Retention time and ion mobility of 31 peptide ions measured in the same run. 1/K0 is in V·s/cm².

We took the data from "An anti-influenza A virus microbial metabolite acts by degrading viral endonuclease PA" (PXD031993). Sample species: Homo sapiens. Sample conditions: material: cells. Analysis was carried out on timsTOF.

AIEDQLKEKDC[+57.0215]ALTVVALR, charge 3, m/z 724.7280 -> 1/K0 0.962, RT 49.4 min
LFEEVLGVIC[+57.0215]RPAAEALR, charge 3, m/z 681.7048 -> 1/K0 0.870, RT 78.1 min
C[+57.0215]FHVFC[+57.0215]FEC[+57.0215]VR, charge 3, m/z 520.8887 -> 1/K0 0.827, RT 53.1 min
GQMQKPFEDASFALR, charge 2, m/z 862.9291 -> 1/K0 1.104, RT 45.8 min
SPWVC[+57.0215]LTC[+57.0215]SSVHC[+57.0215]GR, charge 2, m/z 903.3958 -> 1/K0 1.164, RT 38.4 min
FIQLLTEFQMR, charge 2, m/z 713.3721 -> 1/K0 1.012, RT 79.2 min
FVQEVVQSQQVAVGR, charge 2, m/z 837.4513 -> 1/K0 1.073, RT 36.3 min
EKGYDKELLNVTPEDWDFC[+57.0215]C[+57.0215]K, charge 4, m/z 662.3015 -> 1/K0 0.913, RT 58.6 min
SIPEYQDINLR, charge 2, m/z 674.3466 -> 1/K0 0.970, RT 43.8 min
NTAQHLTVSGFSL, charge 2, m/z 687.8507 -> 1/K0 0.981, RT 57.1 min
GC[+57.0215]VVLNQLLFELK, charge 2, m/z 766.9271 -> 1/K0 1.032, RT 82.0 min
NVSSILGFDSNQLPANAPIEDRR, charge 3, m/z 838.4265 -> 1/K0 0.953, RT 61.0 min
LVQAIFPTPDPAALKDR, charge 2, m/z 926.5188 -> 1/K0 1.194, RT 58.1 min
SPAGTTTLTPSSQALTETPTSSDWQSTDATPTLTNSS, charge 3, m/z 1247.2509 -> 1/K0 1.144, RT 62.4 min
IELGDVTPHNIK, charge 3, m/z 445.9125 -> 1/K0 0.806, RT 34.6 min
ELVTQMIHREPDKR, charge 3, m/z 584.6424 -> 1/K0 0.877, RT 19.9 min
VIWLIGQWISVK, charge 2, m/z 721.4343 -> 1/K0 1.052, RT 87.7 min
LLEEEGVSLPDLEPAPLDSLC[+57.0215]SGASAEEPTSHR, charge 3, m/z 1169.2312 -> 1/K0 1.112, RT 75.4 min
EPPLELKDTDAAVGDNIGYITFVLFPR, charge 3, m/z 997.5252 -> 1/K0 1.047, RT 88.3 min
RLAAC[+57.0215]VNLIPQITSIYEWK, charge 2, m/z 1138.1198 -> 1/K0 1.277, RT 79.9 min
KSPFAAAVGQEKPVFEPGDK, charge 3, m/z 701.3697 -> 1/K0 0.935, RT 37.5 min
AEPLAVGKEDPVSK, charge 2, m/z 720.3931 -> 1/K0 1.044, RT 21.1 min
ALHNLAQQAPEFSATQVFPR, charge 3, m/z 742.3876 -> 1/K0 1.043, RT 54.4 min
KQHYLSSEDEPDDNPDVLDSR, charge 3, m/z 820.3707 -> 1/K0 0.947, RT 26.6 min
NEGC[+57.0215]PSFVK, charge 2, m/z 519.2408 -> 1/K0 0.842, RT 18.1 min
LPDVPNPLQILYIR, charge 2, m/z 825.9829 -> 1/K0 1.071, RT 88.3 min
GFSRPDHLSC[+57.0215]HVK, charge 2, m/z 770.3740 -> 1/K0 1.049, RT 10.0 min
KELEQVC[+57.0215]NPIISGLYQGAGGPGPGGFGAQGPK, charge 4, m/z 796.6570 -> 1/K0 1.061, RT 64.5 min
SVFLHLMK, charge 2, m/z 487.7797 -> 1/K0 0.871, RT 40.9 min
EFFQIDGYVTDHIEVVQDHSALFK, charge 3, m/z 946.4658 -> 1/K0 1.154, RT 76.4 min
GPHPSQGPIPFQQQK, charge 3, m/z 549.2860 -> 1/K0 0.784, RT 22.8 min